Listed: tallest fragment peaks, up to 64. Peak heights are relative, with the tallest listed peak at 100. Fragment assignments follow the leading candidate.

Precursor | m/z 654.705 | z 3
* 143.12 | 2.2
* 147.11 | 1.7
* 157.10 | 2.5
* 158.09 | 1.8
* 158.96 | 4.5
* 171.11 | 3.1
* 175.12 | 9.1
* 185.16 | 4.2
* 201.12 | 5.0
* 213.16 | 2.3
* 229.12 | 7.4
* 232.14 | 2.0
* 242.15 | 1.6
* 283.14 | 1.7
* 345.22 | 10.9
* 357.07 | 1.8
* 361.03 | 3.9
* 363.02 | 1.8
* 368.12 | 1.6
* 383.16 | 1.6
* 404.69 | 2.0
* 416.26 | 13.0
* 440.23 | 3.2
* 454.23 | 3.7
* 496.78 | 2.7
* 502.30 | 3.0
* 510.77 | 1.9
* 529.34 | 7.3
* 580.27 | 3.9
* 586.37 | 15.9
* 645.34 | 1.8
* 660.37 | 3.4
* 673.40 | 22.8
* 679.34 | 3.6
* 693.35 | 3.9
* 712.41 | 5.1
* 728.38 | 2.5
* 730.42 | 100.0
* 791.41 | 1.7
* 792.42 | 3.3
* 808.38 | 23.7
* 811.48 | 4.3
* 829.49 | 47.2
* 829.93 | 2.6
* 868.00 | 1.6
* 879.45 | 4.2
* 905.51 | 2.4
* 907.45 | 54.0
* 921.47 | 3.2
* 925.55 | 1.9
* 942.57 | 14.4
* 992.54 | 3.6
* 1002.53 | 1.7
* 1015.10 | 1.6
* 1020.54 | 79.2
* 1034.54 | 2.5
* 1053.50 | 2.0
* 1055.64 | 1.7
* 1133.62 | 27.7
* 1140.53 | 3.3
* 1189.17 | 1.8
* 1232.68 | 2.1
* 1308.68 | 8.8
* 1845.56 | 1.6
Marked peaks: y1 = 175.12; y3 = 345.22; y4 = 416.26; y5 = 529.34; y6 = 586.37; y7 = 673.40; y8 = 730.42; y9 = 829.49; y10 = 942.57; b2 = 229.12; b6 = 693.35; b7 = 808.38; b7^2+ = 404.69; b8 = 907.45; b8^2+ = 454.23; b9 = 1020.54; b9^2+ = 510.77; b10 = 1133.62; b11 = 1232.68; y1-NH3 = 158.09; y8-H2O = 712.41; y9-H2O = 811.48; y10-NH3 = 925.55; b9-H2O = 1002.53; a2 = 201.12; a8 = 879.45; a9 = 992.54; internal GL-CO = 143.12; internal VG = 157.10; internal GL = 171.11; internal VI-CO = 185.16; internal VI = 213.16; internal GLA = 242.15; internal DHD = 368.12
Possible identities:
1. VEVIDHDVIIVGSGLAGLR | 0.99
Modified residues: none
Molecular formula: C87H148N24O27
Theoretical neutral mass: 1961.0946 Da
From protein: Fumarate reductase flavoprotein subunit (frdA, A0A2K5AQ17)
Protein positions: 11-29
Taxon: Candidatus Nitrosocaldus
Precursor neutral mass: 1961.093 Da

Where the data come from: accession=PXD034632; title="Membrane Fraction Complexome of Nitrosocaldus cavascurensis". Species sampled: Candidatus Nitrosocaldus cavascurensis. Experimental condition: material: cell membrane fraction; medium: freshwater medium with 1 mM ammonium chloride and 1 mM pyruvate; setting: bioreactor batch culture at 68 °C, pH 7.0; extract: n-dodecyl-beta-D-maltoside solubilized membrane proteins, blue-native PAGE gel bands. Digestion of the proteins employed trypsin. Data were collected on Q Exactive HF. Fragment peaks have been charge-reduced to 1+ wherever their charge could be determined.